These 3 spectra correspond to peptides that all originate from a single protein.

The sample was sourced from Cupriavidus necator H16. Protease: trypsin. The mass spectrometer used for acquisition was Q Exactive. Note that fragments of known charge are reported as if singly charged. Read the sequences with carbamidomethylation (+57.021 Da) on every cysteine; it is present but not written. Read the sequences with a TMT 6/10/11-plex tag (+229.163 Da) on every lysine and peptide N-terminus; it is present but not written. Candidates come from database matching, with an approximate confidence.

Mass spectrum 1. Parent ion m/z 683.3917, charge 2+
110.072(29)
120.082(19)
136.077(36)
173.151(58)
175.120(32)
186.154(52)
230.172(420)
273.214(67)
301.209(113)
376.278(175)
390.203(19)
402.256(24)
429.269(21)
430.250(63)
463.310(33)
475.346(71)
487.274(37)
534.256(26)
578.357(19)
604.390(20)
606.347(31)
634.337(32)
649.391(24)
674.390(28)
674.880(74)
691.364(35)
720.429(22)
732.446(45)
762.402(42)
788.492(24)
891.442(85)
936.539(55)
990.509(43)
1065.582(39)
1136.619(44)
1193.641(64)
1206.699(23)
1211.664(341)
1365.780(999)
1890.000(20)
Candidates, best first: {"AEGFGAEVK": "99%"}
Assignments: 120.082: immonium F; 230.172: intact tag; 273.214: a1; 301.209: b1; 376.278: y1; 402.256: a2; 430.250: b2; 475.346: y2; 487.274: b3; 604.390: y3; 606.347: a4; 634.337: b4; 674.390: precursor-H2O^2+; 674.880: precursor-NH3^2+; 691.364: b5; 732.446: y5; 762.402: b6; 891.442: b7; 936.539: y7; 990.509: b8; 1065.582: y8; 1365.780: precursor

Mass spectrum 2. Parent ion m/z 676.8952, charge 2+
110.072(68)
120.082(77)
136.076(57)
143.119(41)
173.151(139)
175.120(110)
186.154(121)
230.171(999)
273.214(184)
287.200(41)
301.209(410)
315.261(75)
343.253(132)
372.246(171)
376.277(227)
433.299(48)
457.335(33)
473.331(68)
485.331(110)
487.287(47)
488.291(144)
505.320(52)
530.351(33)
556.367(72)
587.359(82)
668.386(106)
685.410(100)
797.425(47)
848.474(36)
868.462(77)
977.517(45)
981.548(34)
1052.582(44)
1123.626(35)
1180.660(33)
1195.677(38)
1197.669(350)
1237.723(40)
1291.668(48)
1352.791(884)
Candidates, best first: {"AALAEYEK": "99%"}
Assignments: 136.076: immonium Y; 230.171: intact tag; 273.214: a1; 301.209: b1; 372.246: b2; 376.277: y1; 457.335: a3; 485.331: b3; 488.291: y2-NH3; 505.320: y2; 556.367: b4; 668.386: y3; 685.410: b5; 797.425: y4; 848.474: b6; 868.462: y5; 977.517: b7; 981.548: y6; 1052.582: y7; 1352.791: precursor

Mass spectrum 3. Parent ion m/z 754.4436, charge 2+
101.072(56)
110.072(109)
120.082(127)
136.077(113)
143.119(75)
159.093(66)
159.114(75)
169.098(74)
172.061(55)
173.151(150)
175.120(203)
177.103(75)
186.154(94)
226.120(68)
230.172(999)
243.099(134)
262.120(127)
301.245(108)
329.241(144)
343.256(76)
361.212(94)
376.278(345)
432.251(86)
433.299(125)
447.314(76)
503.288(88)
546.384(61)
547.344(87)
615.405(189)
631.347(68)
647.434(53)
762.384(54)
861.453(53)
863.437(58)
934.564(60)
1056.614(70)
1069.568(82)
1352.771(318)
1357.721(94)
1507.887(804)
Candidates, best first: {"MAAAGMVTLGK": "99%"}
Assignments: 230.172: intact tag; 361.212: b1; 376.278: y1; 432.251: b2; 433.299: y2; 503.288: b3; 546.384: y3; 631.347: b5; 647.434: y4; 762.384: b6; 861.453: b7; 934.564: y7; 1507.887: precursor

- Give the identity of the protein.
  Glutamyl-tRNA(Gln) amidotransferase subunit A (gatA, Q0KFF8).

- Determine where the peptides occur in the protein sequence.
  MAAAGMVTLGK (112-122), AALAEYEK (296-303), AEGFGAEVK (362-370).

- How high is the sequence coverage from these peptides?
  The protein has 501 residues and they cover 28 of them (6%).